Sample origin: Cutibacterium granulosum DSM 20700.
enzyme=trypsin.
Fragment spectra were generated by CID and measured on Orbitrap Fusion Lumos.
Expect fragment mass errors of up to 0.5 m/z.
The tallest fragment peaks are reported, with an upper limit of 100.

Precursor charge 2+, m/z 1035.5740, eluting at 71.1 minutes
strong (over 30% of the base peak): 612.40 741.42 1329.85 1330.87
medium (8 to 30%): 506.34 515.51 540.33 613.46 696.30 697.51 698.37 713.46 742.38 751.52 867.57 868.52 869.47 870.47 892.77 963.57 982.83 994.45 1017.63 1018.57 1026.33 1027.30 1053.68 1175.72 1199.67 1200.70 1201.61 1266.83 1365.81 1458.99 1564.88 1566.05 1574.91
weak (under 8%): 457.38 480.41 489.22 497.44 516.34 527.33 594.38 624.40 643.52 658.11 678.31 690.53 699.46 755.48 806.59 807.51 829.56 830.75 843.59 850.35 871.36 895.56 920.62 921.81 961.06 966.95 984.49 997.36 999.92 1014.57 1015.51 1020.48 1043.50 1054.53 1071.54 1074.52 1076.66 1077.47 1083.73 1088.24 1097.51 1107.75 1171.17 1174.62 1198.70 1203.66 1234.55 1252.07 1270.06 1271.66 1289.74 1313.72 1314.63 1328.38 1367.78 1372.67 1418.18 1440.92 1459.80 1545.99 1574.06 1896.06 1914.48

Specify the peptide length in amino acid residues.
Residue count: 19.

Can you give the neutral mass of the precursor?
It is 2069.133 Da, since (m/z − 1.00728) × 2 gives that value.

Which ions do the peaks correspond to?
480.41 -> b4-NH3, 497.44 -> b4, 506.34 -> y4, 594.38 -> b5-H2O, 612.40 -> b5, 613.46 -> b5 isotope, 713.46 -> a6, 741.42 -> b6, 742.38 -> b6 isotope, 867.57 -> a8, 895.56 -> b8, 963.57 -> y9, 994.45 -> b9, 1076.66 -> y10, 1107.75 -> b10, 1175.72 -> y11, 1329.85 -> y13, 1330.87 -> y13 isotope, 1440.92 -> y14-H2O, 1458.99 -> y14, 1459.80 -> y14 isotope, 1564.88 -> b15, 1566.05 -> b15 isotope, 1896.06 -> b18

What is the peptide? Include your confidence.
IQVRDEPGVLASVAEIFAR [near certain, 99%]

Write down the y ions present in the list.
y4, y9, y10, y11, y13 and y14.

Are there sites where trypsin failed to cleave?
1, after R4.

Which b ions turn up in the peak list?
b4, b5, b6, b8, b9, b10, b15 and b18.